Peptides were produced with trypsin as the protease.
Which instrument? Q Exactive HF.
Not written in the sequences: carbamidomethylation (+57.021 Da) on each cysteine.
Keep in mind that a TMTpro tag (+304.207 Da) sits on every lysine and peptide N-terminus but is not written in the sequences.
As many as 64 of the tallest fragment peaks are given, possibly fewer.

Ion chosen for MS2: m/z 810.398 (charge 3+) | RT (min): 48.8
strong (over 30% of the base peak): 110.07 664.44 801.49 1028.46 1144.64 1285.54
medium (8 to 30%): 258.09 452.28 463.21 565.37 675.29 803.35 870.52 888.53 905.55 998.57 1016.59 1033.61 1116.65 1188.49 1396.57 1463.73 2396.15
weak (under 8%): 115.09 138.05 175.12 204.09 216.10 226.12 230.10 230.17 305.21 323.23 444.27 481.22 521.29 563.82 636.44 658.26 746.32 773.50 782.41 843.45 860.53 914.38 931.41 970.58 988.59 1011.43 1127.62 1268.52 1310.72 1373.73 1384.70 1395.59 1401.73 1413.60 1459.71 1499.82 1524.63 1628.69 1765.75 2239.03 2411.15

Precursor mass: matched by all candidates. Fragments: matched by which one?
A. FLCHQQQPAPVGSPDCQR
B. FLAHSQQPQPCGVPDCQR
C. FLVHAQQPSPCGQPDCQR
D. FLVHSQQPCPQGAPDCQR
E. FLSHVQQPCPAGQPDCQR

D

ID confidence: 99%
Fragment matches:
175.12	y(1)
463.21	y(3)
675.29	y(5)
746.32	y(6)
803.35	y(7)
931.41	y(8)
1028.46	y(9)
1188.49	y(10)
1285.54	y(11)
1413.60	y(12)
1628.69	y(14)
1765.75	y(15)
452.28	b(1)
565.37	b(2)
664.44	b(3)
801.49	b(4)
888.53	b(5)
1016.59	b(6)
1144.64	b(7)
1401.73	b(9)
658.26	y(5)-NH3
914.38	y(8)-NH3
1011.43	y(9)-NH3
1268.52	y(11)-NH3
1395.59	y(12)-H2O
1396.57	y(12)-NH3
1524.63	y(13)-NH3
870.52	b(5)-H2O
998.57	b(6)-H2O
1127.62	b(7)-NH3
563.82	b(7)-H2O²⁺
1384.70	b(9)-NH3
636.44	a(3)
773.50	a(4)
860.53	a(5)
988.59	a(6)
1116.65	a(7)
1373.73	a(9)
216.10	internal SQ
226.12	internal QP
230.10	internal PC-CO
258.09	internal PC
481.22	internal HSQQ
110.07	imm. H
305.21	tag ion